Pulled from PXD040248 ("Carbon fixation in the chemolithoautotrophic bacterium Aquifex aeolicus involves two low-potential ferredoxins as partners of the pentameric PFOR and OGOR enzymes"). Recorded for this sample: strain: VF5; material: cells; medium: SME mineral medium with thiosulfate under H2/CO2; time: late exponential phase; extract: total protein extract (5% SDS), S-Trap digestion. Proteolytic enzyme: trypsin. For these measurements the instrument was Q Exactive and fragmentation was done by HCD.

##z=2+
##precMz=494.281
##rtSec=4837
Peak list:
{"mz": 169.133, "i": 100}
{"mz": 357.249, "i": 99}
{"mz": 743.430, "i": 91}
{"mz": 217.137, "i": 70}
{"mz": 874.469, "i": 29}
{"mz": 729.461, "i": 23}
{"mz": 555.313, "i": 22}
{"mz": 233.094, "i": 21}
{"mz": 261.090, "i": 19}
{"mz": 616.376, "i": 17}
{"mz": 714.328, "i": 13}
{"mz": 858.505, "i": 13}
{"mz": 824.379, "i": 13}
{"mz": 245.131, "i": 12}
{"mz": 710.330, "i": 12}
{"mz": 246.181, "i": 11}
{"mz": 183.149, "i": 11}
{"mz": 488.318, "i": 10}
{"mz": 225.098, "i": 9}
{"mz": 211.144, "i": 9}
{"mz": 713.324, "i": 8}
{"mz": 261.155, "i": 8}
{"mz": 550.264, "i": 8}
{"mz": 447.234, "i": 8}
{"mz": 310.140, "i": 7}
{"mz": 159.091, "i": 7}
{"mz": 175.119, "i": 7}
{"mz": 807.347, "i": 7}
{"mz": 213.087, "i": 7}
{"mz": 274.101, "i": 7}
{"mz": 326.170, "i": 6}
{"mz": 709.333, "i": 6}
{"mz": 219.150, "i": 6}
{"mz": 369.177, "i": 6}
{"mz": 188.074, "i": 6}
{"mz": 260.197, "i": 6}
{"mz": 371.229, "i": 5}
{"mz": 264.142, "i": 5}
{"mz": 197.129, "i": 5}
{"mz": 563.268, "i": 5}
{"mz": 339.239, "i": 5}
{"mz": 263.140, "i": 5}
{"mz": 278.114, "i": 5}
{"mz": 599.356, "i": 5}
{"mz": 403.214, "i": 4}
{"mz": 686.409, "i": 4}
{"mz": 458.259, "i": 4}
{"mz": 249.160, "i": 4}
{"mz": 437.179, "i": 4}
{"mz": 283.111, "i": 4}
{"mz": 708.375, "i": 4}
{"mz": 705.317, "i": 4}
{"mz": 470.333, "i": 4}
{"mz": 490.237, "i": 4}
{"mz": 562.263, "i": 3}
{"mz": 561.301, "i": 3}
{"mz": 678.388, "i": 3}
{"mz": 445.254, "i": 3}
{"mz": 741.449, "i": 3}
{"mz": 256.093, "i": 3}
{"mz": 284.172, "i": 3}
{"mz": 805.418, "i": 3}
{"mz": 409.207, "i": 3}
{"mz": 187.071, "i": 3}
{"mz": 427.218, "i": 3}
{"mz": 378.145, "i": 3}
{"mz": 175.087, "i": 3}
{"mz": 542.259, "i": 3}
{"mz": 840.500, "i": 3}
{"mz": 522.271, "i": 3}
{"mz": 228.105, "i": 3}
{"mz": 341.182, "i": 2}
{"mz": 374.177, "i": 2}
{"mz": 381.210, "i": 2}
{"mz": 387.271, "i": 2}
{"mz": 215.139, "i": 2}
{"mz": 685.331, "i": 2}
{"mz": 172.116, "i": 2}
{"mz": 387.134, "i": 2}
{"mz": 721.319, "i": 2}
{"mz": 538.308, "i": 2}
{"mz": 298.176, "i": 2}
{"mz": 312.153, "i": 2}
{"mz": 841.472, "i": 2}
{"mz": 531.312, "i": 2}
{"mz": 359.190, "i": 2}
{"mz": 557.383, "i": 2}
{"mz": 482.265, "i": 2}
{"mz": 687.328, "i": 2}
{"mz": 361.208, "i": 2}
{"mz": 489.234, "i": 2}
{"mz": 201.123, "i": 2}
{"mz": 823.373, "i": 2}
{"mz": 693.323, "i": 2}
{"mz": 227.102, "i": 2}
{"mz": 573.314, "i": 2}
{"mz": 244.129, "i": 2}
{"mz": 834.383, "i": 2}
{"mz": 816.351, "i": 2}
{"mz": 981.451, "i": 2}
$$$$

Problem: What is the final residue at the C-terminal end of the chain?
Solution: Lysine, written K.

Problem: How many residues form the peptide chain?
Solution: It has 9 residues.

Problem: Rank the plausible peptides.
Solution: LMGESIPLK
Match confidence: high, 99%
Close rivals: n/a

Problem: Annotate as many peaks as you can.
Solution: 357.249 is y3; 743.430 is y7; 217.137 is a2; 874.469 is y8; 245.131 is b2; 274.101 is int. GES; 260.197 is y2; 339.239 is y3-18; 686.409 is y6; 470.333 is y4; 256.093 is int. GES-18; 427.218 is int. ESIP; 298.176 is int. SIP
Probably mixed in: SHPDIYPIPPDVK (3+), giving 225.098 is b2; 246.181 is y2; 361.208 is y3; 437.179 is b4; 458.259 is y4; 550.264 is b5; 555.313 is y5; 713.324 is b6